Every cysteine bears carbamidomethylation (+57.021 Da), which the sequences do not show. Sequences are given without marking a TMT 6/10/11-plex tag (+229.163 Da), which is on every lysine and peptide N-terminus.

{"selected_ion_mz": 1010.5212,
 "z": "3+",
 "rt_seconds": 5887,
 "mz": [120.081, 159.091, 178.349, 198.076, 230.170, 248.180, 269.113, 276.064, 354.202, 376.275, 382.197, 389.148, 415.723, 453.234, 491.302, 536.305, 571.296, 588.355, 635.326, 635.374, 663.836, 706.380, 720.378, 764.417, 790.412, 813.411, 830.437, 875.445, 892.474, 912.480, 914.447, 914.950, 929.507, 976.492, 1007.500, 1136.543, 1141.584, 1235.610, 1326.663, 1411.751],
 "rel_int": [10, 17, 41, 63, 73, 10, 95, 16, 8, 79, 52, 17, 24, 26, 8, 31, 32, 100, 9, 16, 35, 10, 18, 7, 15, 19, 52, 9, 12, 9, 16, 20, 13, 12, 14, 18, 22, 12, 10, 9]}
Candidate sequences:
#1 MRPTDVPDQGLLCDLLWSDPDK (prob. 0.99)
Modified residues: only the fixed ones
Elemental formula: C127[13C]8H215N31[15N]2O41S2
Intensity explained: 58%
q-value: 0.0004
Measured neutral mass: 3028.542 Da
Order taken from the database: M1-D5, P7-D8, L12-D14, S18-D19
Interpreted peaks: 376.275 = y1 | 491.302 = y2 | 588.355 = y3 | 790.412 = y5 | 976.492 = y6 | 830.437 = b5 | 415.723 = b5++ | 929.507 = b6 | 1141.584 = b8 | 571.296 = b8++ | 635.326 = b9++ | 1326.663 = b10 | 663.836 = b10++ | 720.378 = b11++ | 914.447 = b14++ | 813.411 = b5-NH3 | 912.480 = b6-NH3 | 276.064 = internal CD | 389.148 = internal LCD | 159.091 = W immonium | 230.170 = intact tag | 914.950 = b14++ isotope

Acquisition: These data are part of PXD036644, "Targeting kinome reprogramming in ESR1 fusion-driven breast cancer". Species listed for the study: Homo sapiens and Mus musculus. Conditions of this sample: material: patient-derived xenograft tumor; clinical group: ER-positive breast cancer; fraction: 04. The proteins underwent trypsin digestion. The peptide ions were fragmented by HCD; the mass spectrometer was LTQ Orbitrap.